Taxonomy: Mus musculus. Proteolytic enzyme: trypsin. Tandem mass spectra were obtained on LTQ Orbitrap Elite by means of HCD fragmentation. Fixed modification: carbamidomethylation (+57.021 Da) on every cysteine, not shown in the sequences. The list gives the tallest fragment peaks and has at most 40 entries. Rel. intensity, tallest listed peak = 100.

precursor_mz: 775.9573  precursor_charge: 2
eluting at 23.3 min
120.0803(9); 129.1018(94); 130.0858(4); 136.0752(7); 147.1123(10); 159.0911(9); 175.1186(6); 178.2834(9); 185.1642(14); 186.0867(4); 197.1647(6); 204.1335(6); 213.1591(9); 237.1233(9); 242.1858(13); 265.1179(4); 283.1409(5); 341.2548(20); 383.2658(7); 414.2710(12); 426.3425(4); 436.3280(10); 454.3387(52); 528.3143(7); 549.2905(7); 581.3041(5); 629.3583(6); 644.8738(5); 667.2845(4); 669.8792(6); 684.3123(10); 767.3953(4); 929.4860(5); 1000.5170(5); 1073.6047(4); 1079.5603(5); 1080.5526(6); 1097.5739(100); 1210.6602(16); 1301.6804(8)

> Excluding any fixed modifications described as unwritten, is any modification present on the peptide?
No, nothing to report.

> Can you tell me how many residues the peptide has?
Peptide length = 14 residues.

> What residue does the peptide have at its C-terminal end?
K, that is, lysine.

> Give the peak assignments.
129.1018 [y1-18]; 130.0858 [y1-17]; 147.1123 [y1]; 159.0911 [immonium W]; 185.1642 [a2]; 186.0867 [int(AN)]; 204.1335 [y2]; 213.1591 [b2]; 242.1858 [int(LK)]; 283.1409 [int(PAN)]; 341.2548 [b3]; 414.2710 [y4]; 426.3425 [a4]; 436.3280 [b4-18]; 454.3387 [b4]; 528.3143 [y5]; 549.2905 [y10^2]; 629.3583 [y6]; 669.8792 [y12^2]; 684.3123 [int(PANWTN)]; 929.4860 [y8]; 1000.5170 [y9]; 1079.5603 [y10-18]; 1080.5526 [y10-17]; 1097.5739 [y10]; 1210.6602 [y11]

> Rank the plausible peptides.
VLKIPANWTNPLGK (confidence 99%)

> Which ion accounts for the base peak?
Ion y10 is the peak at m/z 1097.5739: the last 10 residues (PANWTNPLGK), charge 1+.

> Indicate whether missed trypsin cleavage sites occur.
1 left uncut: after K3.

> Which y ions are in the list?
y1, y2, y4, y5, y6, y8, y9, y10, y11 and y12.

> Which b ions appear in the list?
b2, b3 and b4.